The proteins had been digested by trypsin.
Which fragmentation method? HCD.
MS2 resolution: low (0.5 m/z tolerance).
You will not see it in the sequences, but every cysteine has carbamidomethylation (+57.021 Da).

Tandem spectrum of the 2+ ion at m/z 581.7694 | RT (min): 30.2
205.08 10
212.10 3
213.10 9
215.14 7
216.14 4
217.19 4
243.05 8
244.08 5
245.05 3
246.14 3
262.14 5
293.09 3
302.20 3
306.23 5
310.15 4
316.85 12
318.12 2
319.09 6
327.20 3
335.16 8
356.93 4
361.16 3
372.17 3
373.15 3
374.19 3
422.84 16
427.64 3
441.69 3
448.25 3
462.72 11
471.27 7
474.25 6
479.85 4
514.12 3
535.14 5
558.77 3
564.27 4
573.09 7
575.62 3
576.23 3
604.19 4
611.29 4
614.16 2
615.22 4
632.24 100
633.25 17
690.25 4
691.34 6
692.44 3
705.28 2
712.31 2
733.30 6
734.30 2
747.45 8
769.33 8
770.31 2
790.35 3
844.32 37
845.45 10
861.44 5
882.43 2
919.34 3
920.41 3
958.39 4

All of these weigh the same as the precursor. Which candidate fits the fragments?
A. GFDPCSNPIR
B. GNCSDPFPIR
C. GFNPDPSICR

Best fit: C
Matched b and y fragment ions: 3 for A, 1 for B and 13 for C.

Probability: 0.99
Annotation:
| m/z | ion |
|---|---|
| 335.16 | y_2 |
| 448.25 | y_3 |
| 535.14 | y_4 |
| 632.24 | y_5 |
| 316.85 | y_5²⁺ |
| 844.32 | y_7 |
| 422.84 | y_7²⁺ |
| 958.39 | y_8 |
| 205.08 | b_2 |
| 319.09 | b_3 |
| 318.12 | y_2-NH3 |
| 615.22 | y_5-NH3 |
| 514.12 | b_5-NH3 |
| 611.29 | b_6-NH3 |
| 633.25 | y_5+i |
| 845.45 | y_7+i |